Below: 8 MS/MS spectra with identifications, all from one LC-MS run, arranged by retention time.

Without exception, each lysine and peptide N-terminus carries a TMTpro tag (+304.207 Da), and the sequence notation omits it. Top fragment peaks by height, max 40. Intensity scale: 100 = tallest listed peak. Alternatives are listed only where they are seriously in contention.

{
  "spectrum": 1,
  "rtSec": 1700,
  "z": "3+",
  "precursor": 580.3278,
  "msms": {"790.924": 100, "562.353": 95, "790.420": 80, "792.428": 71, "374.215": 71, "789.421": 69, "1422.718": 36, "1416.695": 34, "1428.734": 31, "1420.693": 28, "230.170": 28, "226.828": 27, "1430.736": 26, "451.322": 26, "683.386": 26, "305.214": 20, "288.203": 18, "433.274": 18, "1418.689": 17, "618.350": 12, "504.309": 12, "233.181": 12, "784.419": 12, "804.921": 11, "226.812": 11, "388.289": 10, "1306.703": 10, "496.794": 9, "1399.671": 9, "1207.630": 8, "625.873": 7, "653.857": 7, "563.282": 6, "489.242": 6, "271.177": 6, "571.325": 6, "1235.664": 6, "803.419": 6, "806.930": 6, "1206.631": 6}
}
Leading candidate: QANEAKDQAR (confidence 99%)
Error: -0.2 ppm | Share of listed intensity explained: 20% | Precursor neutral mass: 1737.962 Da | Order taken from the database: A5-K6, Q8-R10
Peak labels: whole tag 305.21 | y3 374.22 | b1 433.27 | y4 489.24 | y6^2 496.79 | b2 504.31 | b3 618.35 | b6^2 625.87 | y9^2 653.86 | b7^2 683.39 | y8 1235.66 | y9 1306.70

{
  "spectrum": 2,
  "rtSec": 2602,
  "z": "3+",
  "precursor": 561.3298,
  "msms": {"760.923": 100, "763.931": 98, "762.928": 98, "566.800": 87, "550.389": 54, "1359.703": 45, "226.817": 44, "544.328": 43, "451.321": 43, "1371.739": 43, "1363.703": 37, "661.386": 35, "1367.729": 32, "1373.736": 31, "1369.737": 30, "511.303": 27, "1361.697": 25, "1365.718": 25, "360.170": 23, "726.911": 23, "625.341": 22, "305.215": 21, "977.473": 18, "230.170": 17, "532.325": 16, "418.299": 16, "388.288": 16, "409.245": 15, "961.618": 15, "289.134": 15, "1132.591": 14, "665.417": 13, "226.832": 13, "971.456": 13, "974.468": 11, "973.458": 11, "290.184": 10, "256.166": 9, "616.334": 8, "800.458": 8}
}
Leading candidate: LQDREADVK (confidence 99%)
Error: +1.2 ppm | Share of listed intensity explained: 28% | Precursor neutral mass: 1680.968 Da | Order taken from the database: Q2-D3, E5-A6
Peak labels: whole tag 305.22 | b4^2 409.25 | b1 418.30 | y1 451.32 | y6^2 511.30 | y2 550.39 | b7^2 566.80 | b8^2 616.33 | b3 661.39 | y3 665.42 | b4-NH3 800.46 | b7 1132.59

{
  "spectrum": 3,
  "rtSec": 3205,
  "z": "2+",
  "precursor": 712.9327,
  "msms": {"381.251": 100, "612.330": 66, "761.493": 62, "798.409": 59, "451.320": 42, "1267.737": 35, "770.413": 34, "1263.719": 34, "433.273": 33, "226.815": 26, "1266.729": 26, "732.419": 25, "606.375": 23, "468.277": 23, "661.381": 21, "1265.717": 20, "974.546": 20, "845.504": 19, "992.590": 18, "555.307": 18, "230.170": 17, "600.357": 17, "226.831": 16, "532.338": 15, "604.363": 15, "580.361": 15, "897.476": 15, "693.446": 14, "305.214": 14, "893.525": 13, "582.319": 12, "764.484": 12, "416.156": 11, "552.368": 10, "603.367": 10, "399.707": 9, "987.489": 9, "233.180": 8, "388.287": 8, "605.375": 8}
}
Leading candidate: QVEALEK (confidence 99%)
Error: -1.6 ppm | Share of listed intensity explained: 27% | Precursor neutral mass: 1423.851 Da | Order taken from the database: none
Peak labels: whole tag 305.21 | b1 433.27 | y1 451.32 | b2 532.34 | y2 580.36 | b3 661.38 | y3 693.45 | b4 732.42 | y4 764.48 | b5 845.50 | y5 893.53 | b6 974.55 | y6 992.59
Likely co-fragmented peptide: YSGWVESSDNDEHYDPGKR, 4+, precursor 713.09. Ions: b2 555.31 | b3 612.33 | y4 761.49 | b4 798.41 | b5 897.48

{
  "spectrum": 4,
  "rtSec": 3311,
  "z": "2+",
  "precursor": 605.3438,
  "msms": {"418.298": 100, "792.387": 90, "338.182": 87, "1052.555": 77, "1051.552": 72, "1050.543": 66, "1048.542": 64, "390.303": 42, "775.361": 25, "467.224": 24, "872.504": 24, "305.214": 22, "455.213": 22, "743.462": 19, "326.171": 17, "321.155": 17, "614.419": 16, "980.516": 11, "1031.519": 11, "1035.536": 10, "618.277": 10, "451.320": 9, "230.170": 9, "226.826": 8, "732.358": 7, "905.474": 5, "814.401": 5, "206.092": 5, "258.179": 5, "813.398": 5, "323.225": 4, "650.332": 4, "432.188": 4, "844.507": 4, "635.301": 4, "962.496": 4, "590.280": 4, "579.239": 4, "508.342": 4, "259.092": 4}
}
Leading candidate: IPVEEYR (confidence 95%)
Error: +0.4 ppm | Share of listed intensity explained: 57% | Precursor neutral mass: 1208.673 Da | Order taken from the database: P2-V3, Y6-R7
Peak labels: EE internal 259.09 | whole tag 305.21 | y2-NH3 321.16 | PVE internal 326.17 | y2 338.18 | a1 390.30 | b1 418.30 | PVEE internal 455.21 | y3 467.22 | y4-NH3 579.24 | b3 614.42 | PVEEY internal 618.28 | b4 743.46 | y6-NH3 775.36 | y6 792.39 | a5 844.51 | b5 872.50

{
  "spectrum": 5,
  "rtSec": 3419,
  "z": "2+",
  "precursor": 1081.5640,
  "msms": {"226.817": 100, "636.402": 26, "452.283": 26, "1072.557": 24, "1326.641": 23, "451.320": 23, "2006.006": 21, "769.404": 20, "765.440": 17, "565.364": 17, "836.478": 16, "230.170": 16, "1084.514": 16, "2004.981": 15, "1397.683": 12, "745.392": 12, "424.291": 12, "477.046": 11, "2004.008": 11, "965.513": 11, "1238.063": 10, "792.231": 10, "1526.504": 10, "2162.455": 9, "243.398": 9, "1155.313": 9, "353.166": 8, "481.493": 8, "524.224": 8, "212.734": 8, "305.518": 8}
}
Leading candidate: FSTENSNLEAEANK (confidence 99%)
Error: -0.6 ppm | Share of listed intensity explained: 46% | Precursor neutral mass: 2161.113 Da | Order taken from the database: S2-E4, N5-N7
Peak labels: a1 424.29 | y1 451.32 | b1 452.28 | y2 565.36 | y3 636.40 | y4 765.44 | b4 769.40 | y5 836.48 | y6 965.51 | precursor-H2O^2 1072.56 | b7 1084.51 | b9 1326.64 | b10 1397.68

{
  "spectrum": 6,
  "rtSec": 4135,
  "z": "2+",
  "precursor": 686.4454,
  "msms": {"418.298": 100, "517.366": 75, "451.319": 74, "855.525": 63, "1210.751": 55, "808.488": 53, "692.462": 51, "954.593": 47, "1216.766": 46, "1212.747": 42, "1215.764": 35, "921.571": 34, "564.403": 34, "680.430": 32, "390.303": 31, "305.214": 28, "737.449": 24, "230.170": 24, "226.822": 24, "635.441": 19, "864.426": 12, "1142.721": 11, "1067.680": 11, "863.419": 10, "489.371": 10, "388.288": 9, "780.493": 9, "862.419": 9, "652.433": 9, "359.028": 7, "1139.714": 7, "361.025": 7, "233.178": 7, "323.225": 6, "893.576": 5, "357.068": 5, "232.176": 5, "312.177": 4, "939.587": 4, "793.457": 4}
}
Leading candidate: LVYGAIK (confidence 99%)
Error: -1.5 ppm | Share of listed intensity explained: 67% | Precursor neutral mass: 1370.876 Da | Order taken from the database: none
Peak labels: whole tag 305.21 | a1 390.30 | b1 418.30 | y1 451.32 | a2 489.37 | b2 517.37 | y2 564.40 | y3 635.44 | a3 652.43 | b3 680.43 | y4 692.46 | b4 737.45 | a5 780.49 | b5 808.49 | y5 855.53 | a6 893.58 | b6 921.57 | y6 954.59

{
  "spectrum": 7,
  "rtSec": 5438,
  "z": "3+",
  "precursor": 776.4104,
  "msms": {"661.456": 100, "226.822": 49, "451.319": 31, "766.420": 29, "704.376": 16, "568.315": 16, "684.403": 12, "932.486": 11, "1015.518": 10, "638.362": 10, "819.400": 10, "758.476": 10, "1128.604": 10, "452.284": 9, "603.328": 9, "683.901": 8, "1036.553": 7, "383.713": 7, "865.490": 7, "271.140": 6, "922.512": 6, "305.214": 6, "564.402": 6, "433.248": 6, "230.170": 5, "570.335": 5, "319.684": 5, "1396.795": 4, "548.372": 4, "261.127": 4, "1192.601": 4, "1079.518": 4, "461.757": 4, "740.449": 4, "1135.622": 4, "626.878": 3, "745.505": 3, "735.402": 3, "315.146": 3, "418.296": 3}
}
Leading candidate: FWQVGNVLM(ox)LDTPTMVR (confidence 99%)
Error: -1.9 ppm | Share of listed intensity explained: 35% | Precursor neutral mass: 2326.209 Da | Order taken from the database: P13-R17
Peak labels: VGN internal 271.14 | whole tag 305.21 | b1 452.28 | y5 603.33 | b2 638.36 | y6 704.38 | b3 766.42 | y7 819.40 | b4 865.49 | b5 922.51 | y8 932.49 | y9-CH4SO 1015.52 | b6 1036.55 | y9 1079.52 | y10-CH4SO 1128.60 | b7 1135.62 | y10 1192.60

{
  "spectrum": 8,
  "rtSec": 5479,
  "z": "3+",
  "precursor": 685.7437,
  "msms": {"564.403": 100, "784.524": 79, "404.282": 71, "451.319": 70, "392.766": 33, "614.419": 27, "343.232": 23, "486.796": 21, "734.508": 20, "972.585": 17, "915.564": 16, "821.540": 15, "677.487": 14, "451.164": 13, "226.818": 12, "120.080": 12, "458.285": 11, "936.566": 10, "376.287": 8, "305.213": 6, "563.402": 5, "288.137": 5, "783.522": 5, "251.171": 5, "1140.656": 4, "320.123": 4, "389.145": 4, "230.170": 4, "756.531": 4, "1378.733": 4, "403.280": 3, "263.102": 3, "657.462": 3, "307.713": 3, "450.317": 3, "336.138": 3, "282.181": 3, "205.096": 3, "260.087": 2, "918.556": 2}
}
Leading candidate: VPLAVMGFDSGILK (confidence 99%)
Error: -0.1 ppm | Share of listed intensity explained: 79% | Precursor neutral mass: 2054.209 Da | Order taken from the database: P2-L3, A4-V5
Peak labels: immonium F 120.08 | GF internal 205.10 | DSG internal 260.09 | FD internal 263.10 | PLA internal 282.18 | VMG internal 288.14 | whole tag 305.21 | GFD internal 320.12 | MGF internal 336.14 | a1 376.29 | b1 404.28 | MGFD internal 451.16 | y1 451.32 | y2 564.40 | b3 614.42 | y3 677.49 | y4 734.51 | a5 756.53 | b5 784.52 | y5 821.54 | b6 915.56 | y6-H2O 918.56 | y6 936.57 | b7 972.59 | y8 1140.66 | b11 1378.73

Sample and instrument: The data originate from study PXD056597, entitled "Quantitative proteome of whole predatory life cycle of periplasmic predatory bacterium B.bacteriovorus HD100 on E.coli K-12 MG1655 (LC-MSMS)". The material is from Bdellovibrio bacteriovorus HD100. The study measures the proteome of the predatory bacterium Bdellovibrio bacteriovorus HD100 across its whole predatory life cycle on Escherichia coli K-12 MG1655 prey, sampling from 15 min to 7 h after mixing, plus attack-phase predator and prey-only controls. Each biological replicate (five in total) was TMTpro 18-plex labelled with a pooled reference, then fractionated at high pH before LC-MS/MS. Sample conditions: strain: HD100 and K-12 MG1655; material: cell pellet; genotype: wild type; medium: Ca/HEPES buffer. Protease for the digest: trypsin. Instrument: Orbitrap Fusion Lumos.